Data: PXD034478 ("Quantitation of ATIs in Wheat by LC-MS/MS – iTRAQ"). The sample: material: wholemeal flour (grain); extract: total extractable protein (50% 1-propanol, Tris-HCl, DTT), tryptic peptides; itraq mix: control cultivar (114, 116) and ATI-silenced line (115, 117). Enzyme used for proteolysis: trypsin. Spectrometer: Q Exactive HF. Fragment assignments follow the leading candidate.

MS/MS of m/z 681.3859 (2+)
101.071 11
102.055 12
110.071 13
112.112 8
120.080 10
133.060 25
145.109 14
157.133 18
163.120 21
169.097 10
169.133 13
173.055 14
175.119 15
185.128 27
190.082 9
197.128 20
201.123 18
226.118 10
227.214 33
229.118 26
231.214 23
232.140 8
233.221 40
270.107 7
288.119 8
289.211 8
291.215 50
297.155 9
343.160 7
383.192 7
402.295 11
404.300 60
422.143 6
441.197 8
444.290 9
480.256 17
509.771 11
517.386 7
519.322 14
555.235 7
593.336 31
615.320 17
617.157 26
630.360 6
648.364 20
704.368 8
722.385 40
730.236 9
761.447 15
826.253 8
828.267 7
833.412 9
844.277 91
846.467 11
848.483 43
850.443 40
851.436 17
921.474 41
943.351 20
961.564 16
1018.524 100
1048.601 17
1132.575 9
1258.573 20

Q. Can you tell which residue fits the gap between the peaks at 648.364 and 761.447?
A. A residue mass of 113.084, that of leucine or isoleucine (L/I), matches the observed gap of 113.083.

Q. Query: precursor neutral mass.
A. The neutral mass is 1360.757 Da, from (m/z − 1.00728) × 2.

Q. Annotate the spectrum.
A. y1 +K(itraq4) (291.215) | y2 +I (404.300) | y3 +D (519.322) | y4 +E (648.364) | y5 +L (761.447) | y6 +S (848.483) | y7 +L (961.564) | y8 +S (1048.601) | b2 +IA (185.128) | y4-H2O (630.360) | b4-H2O (383.192) | a2 (157.133) | int. AES-H2O (270.107) | int. AES (288.119) | imm(E) (102.055) | intact tag (145.109)

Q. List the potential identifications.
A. {"IAESLSLEDIK(itraq4)": "99%"}

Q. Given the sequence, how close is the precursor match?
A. m/z calculated: 681.3858. Resulting error: +0.1 ppm.

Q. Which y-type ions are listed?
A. y1, y2, y3, y4, y5, y6, y7 and y8.